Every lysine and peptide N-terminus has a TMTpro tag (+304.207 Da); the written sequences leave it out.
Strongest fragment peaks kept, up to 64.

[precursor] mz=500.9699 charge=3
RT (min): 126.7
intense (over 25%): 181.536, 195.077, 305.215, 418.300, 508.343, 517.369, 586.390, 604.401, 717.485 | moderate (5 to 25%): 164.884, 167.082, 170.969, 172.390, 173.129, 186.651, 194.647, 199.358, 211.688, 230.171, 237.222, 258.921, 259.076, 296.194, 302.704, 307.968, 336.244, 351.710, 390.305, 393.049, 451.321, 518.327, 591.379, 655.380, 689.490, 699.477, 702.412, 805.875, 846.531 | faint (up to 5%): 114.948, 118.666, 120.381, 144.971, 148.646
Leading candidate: LVSLEM[Oxidation]GK
Assignment confidence: 0.99
Modifications: oxidation on M6
Elemental formula: C54[13C]14H119N11[15N]4O19S
Theoretical neutral mass: 1499.8878 Da
Error: +0.0 ppm
Explained intensity: 67%
Backbone bonds with an ion: 7 of 7
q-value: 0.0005
Protein: Alpha-aminoadipic semialdehyde dehydrogenase (Aldh7a1, Q9DBF1)
Neutral mass: 1499.888 Da
Interpreted peaks: 305.215 -> whole tag, 390.305 -> a1, 418.300 -> b1, 451.321 -> y1, 508.343 -> y2, 517.369 -> b2, 586.390 -> b3-H2O, 591.379 -> y3-CH4SO, 604.401 -> b3, 655.380 -> y3, 689.490 -> a4, 699.477 -> b4-H2O, 717.485 -> b4, 846.531 -> b5

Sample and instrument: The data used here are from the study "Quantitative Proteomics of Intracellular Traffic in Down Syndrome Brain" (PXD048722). Sample species: Mus musculus. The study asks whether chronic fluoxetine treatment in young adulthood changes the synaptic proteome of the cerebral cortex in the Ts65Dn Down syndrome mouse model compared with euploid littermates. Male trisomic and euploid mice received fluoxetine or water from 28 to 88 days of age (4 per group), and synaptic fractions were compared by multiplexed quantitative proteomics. Sample conditions: strain: Ts65Dn x B6C3F1 offspring; material: cerebral cortex synaptic fraction; extract: Triton-insoluble synaptic fraction. Digest: trypsin. MS/MS acquired on Orbitrap Fusion.